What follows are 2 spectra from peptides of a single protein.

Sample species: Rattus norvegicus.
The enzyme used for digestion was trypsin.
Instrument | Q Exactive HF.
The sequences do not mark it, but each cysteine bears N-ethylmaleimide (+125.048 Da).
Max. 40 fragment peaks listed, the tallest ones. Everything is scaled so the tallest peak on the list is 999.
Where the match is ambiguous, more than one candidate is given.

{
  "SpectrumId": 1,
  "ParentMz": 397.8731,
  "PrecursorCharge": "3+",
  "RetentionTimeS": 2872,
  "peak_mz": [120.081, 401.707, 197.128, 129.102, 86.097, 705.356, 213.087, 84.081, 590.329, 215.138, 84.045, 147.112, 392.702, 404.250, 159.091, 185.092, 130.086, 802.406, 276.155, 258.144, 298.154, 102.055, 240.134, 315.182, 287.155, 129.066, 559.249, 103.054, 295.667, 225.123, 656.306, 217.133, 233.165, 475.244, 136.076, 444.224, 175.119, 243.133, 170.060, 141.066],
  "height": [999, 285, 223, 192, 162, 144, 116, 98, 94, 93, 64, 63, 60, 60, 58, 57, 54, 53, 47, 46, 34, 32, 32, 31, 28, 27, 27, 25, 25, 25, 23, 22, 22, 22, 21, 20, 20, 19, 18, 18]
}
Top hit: ELFPDWKEK (99%)
Peak assignments: 147.112: y1 | 276.155: y2 | 404.250: y3 | 590.329: y4 | 295.667: y4^2 | 705.356: y5 | 802.406: y6 | 401.707: y6^2 | 475.244: y7^2 | 243.133: b2 | 129.102: y1-18 | 130.086: y1-17 | 258.144: y2-18 | 287.155: y4-17^2 | 392.702: y6-18^2 | 225.123: b2-18 | 102.055: a1 | 215.138: a2 | 185.092: int. PD-28 | 213.087: int. PD | 315.182: int. WK | 444.224: int. WKE | 559.249: int. DWKE | 656.306: int. PDWKE | 84.045: immonium E-18 | 84.081: immonium K-17 | 86.097: immonium L/I | 120.081: immonium F | 159.091: immonium W

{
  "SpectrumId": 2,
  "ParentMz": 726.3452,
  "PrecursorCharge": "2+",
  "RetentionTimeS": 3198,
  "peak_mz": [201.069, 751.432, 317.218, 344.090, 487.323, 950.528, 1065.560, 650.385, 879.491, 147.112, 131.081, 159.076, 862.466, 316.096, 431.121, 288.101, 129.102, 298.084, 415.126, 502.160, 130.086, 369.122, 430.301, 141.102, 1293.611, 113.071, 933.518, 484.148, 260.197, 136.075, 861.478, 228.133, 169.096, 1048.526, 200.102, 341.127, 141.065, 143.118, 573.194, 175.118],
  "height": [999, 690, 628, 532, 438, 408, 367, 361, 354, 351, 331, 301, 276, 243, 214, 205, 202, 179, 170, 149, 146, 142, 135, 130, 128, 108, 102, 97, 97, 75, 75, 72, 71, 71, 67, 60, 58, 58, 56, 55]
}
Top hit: ASCDAQTYGIGLK (99%)
Peak assignments: 147.112: y1 | 260.197: y2 | 317.218: y3 | 430.301: y4 | 487.323: y5 | 650.385: y6 | 751.432: y7 | 879.491: y8 | 950.528: y9 | 1065.560: y10 | 1293.611: y11 | 159.076: b2 | 502.160: b4 | 573.194: b5 | 129.102: y1-18 | 130.086: y1-17 | 861.478: y8-18 | 862.466: y8-17 | 1048.526: y10-17 | 141.065: b2-18 | 369.122: b3-18 | 484.148: b4-18 | 131.081: a2 | 200.102: int. AQ | 228.133: int. GIG | 288.101: int. SC-28 | 298.084: int. SC-18 | 316.096: int. SC | 344.090: int. CD | 415.126: int. CDA | 431.121: int. SCD | 136.075: immonium Y

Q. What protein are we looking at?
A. Electron transfer flavoprotein-ubiquinone oxidoreductase, mitochondrial (Etfdh, Q6UPE1).

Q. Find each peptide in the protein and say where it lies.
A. ELFPDWKEK (125-133), ASCDAQTYGIGLK (263-275).

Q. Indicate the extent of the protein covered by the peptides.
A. Covered residues: 22/616 (4%).